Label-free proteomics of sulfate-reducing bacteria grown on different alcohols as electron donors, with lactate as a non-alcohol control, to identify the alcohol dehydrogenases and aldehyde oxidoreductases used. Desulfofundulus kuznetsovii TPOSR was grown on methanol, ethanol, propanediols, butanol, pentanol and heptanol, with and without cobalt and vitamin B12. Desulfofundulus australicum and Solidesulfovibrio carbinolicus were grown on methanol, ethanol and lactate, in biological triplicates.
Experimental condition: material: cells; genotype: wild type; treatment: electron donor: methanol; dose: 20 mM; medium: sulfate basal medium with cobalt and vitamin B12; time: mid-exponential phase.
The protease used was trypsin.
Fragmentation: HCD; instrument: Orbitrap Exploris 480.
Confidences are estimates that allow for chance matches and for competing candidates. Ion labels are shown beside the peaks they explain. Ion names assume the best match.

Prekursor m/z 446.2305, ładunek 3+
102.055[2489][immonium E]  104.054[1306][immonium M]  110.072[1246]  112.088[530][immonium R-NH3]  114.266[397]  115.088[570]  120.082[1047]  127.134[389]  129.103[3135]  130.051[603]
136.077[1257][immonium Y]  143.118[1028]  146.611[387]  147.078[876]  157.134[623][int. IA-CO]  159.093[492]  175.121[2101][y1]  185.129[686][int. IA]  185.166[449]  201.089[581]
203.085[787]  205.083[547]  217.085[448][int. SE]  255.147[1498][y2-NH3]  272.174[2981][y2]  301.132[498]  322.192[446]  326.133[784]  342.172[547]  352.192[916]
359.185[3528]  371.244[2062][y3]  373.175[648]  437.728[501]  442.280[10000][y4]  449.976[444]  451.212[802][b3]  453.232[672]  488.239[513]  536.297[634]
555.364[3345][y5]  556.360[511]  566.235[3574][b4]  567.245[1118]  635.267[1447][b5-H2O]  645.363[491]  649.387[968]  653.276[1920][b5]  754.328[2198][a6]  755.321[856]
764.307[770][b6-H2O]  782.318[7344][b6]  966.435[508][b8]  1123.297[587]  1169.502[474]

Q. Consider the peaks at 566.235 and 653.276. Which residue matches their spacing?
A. The residue matching the gap of 87.041 is serine (S), residue mass 87.032.

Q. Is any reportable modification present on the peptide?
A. Modifications to report: none.

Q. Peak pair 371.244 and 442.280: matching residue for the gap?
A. A gap of 71.036 fits alanine (A), residue mass 71.037.

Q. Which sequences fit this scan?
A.
1. RYMDSEIAVPR (99%)

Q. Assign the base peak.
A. The peak at m/z 442.280 comes from y4, that is, the last 4 residues (AVPR), charge 1+.

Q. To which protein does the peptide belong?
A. DNA-directed RNA polymerase subunit beta' (rpoC, A0A4P6HIE3, Solidesulfovibrio carbinolicus), residues 1354 to 1364.

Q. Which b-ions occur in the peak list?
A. b3, b4, b5, b6 and b8.

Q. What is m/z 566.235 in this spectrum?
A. The identity of the m/z 566.235 peak is b4: the first 4 residues (RYMD), charge 1+.